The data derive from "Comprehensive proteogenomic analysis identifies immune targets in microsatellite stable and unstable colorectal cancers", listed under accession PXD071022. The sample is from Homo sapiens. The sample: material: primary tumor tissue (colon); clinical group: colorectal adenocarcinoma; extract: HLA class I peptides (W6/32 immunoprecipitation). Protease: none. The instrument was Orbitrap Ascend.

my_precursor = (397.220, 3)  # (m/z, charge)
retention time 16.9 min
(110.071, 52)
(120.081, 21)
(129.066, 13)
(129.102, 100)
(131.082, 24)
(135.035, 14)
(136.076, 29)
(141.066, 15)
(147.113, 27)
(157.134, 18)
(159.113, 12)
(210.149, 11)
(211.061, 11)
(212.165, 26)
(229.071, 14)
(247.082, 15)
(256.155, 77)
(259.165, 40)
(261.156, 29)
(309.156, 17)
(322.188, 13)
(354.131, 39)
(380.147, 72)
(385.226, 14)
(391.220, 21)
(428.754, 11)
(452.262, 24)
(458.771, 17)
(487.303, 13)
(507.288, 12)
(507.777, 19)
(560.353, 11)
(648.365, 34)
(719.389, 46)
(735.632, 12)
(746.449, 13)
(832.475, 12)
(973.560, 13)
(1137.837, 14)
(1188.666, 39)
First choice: GTQAIAHIHNK (99%)
Modifications: none
Chemical formula: C51H84N18O15
Monoisotopic mass: 1188.6364 Da
Share of listed intensity explained: 49%
Organism: Homo sapiens
Residues whose order the peaks leave open: G1-Q3, I8-H9
Fragment ions:
(110.071, 52) [H immonium]
(120.081, 21) [?]
(129.066, 13) [?]
(129.102, 100) [y1-H2O+]
(131.082, 24) [y2++]
(135.035, 14) [?]
(136.076, 29) [?]
(141.066, 15) [b2-H2O+]
(147.113, 27) [y1+]
(157.134, 18) [?]
(159.113, 12) [?]
(210.149, 11) [?]
(211.061, 11) [?]
(212.165, 26) [?]
(229.071, 14) [?]
(247.082, 15) [?]
(256.155, 77) [y4++]
(259.165, 40) [?]
(261.156, 29) [y2+]
(309.156, 17) [?]
(322.188, 13) [internal-IAH]
(354.131, 39) [?]
(380.147, 72) [?]
(385.226, 14) [?]
(391.220, 21) [precursor-H2O+++]
(428.754, 11) [?]
(452.262, 24) [y8++]
(458.771, 17) [?]
(487.303, 13) [?]
(507.288, 12) [?]
(507.777, 19) [y9-NH3++]
(560.353, 11) [?]
(648.365, 34) [y5+]
(719.389, 46) [y6+]
(735.632, 12) [?]
(746.449, 13) [?]
(832.475, 12) [y7+]
(973.560, 13) [?]
(1137.837, 14) [?]
(1188.666, 39) [?]